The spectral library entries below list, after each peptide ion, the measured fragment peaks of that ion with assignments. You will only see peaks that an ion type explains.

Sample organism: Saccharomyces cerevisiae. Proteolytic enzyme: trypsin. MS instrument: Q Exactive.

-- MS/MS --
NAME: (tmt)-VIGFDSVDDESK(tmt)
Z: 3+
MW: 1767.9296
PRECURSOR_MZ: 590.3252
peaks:
120.081 ... 4515 (Imm-F);
230.171 ... 10000 (intact tag);
329.240 ... 1263 (b1);
376.277 ... 5523 (y1);
463.309 ... 2252 (y2);
499.346 ... 1653 (b3);
646.413 ... 751 (b4);
761.441 ... 1777 (b5);
822.406 ... 1215 (y5);
830.466 ... 881 (b6-H2O);
848.474 ... 956 (b6)
Confidence: 0.90